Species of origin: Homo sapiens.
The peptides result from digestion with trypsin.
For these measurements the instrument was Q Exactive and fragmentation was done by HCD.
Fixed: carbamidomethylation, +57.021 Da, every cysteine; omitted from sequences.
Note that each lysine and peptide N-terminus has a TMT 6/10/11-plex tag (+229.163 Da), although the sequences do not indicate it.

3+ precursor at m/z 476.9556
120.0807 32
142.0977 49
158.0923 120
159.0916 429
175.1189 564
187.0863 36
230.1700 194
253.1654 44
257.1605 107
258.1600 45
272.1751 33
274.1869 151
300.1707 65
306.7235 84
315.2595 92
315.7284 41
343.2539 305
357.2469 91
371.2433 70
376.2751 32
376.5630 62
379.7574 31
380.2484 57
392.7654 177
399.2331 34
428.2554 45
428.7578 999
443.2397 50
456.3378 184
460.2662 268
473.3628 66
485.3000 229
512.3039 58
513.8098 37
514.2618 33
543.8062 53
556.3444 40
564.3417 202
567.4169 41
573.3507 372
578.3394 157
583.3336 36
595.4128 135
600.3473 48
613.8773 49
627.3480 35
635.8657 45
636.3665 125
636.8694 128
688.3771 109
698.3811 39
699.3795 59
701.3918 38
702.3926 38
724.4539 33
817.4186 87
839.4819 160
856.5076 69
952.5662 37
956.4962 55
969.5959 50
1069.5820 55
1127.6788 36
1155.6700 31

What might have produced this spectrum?
LLREDLWVR
Confidence in the match: 0.99

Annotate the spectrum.
y1-NH3+ = 158.0923, immonium W = 159.0916, y1+ = 175.1189, tag ion = 230.1700, y2-NH3+ = 257.1605, int LW-CO = 272.1751, y2+ = 274.1869, int LW = 300.1707, b3++ = 306.7235, a1+ = 315.2595, b1+ = 343.2539, b4++ = 371.2433, int LRE = 399.2331, b5++ = 428.7578, y3-NH3+ = 443.2397, b2+ = 456.3378, y3+ = 460.2662, b6++ = 485.3000, int LRED = 514.2618, y8++ = 543.8062, y4+ = 573.3507, b7++ = 578.3394, b3-NH3+ = 595.4128, y5+ = 688.3771, b4-NH3+ = 724.4539, y6+ = 817.4186, b5-NH3+ = 839.4819, b5+ = 856.5076, b6-NH3+ = 952.5662, y7-NH3+ = 956.4962, b6+ = 969.5959, y8-NH3+ = 1069.5820, a7+ = 1127.6788, b7+ = 1155.6700

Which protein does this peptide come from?
N-acetylglucosamine-6-phosphate deacetylase (AMDHD2, Q9Y303), residues 26 to 34.

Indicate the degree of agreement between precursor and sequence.
Computed m/z 476.9557, giving -0.1 ppm error.

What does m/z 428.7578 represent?
The peak at m/z 428.7578 comes from b5++, that is, the first 5 residues (LLRED), charge 2+.